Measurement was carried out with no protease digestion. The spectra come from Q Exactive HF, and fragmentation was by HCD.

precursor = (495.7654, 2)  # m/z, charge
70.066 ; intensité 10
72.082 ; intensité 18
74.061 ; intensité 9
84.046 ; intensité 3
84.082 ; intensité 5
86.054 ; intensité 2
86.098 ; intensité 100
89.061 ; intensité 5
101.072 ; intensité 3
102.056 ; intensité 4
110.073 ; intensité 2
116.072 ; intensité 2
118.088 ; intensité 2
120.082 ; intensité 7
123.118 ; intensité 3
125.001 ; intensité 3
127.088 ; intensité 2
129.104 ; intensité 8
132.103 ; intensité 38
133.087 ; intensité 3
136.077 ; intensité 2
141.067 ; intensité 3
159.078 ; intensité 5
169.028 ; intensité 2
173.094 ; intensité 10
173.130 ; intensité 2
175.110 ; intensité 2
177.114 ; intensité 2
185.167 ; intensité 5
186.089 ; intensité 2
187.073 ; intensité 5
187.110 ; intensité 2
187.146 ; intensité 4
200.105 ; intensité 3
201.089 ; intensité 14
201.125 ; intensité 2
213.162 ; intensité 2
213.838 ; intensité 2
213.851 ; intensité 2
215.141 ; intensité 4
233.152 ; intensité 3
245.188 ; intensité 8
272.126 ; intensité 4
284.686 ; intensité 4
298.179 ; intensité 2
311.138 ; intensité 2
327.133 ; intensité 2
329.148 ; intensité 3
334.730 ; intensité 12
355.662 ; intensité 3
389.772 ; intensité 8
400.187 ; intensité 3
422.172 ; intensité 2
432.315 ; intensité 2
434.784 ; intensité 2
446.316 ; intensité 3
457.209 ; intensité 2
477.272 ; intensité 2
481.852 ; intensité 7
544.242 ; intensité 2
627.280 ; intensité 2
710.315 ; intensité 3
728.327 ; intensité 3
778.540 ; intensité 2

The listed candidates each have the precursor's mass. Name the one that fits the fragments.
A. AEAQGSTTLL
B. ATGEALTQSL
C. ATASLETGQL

The answer is AEAQGSTTLL, option A. Matching the b and y ions to the spectrum gives 7 for A, 2 for B and 2 for C.

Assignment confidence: 99%
Assigned peaks: imm. T 74.061, imm. E-H2O 84.046, imm. L/I 86.098, imm. Q 101.072, imm. E 102.056, y1+ 132.103, a2+ 173.094, internal QG 186.089, internal TL-CO 187.146, internal AQ 200.105, b2+ 201.089, internal TL 215.141, y2+ 245.188, b3+ 272.126, internal EAQ-H2O 311.138, internal EAQ 329.148, b4+ 400.187, b5+ 457.209, b6+ 544.242, b7-H2O+ 627.280, b8-H2O+ 728.327